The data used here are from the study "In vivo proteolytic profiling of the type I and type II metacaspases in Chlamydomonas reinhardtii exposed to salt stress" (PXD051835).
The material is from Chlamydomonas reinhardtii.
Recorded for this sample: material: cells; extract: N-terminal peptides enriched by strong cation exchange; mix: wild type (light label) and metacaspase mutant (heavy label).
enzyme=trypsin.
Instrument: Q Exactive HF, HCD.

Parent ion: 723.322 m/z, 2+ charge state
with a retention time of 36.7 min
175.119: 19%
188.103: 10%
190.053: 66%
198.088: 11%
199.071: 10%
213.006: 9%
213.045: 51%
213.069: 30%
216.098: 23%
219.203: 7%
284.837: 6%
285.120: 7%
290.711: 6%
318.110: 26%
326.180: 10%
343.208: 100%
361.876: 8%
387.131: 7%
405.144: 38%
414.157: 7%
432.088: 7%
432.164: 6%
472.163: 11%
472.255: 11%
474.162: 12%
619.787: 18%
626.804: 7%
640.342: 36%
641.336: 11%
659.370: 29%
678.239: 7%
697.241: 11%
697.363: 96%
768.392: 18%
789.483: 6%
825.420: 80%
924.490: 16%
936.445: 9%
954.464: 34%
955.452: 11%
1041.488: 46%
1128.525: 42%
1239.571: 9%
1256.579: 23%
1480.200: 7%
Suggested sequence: [+42.0106]-M[+15.9949]QSSEGAGPAEPAR (0.99)
PTMs: acetylation on the N-terminus and oxidation on M1
Molecular formula: C57H92N18O24S
Calculated monoisotopic mass: 1444.6253 Da
Intensity explained: 74%
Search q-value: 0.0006
Protein match: UspA domain-containing protein (CHLRE_13g565250v5, A0A2K3CZ86)
Residues: 2-15
Organism: Chlamydomonas reinhardtii
Precursor neutral mass: 1444.629 Da
Residues the ladder does not order: P9-A10, P12-A13
Identified fragments:
175.119: y1
188.103: internal-QS-CO
190.053: b1
198.088: internal-QS-H2O
216.098: internal-QS
318.110: b2
326.180: y3-NH3
343.208: y3
387.131: b3-H2O
405.144: b3
472.255: y4
474.162: b4-H2O
619.787: y13-H2O^2+
640.342: y6
678.239: b6
697.363: y7
768.392: y8
825.420: y9
936.445: y10-H2O
954.464: y10
1041.488: y11
1128.525: y12
1239.571: y13-NH3
1256.579: y13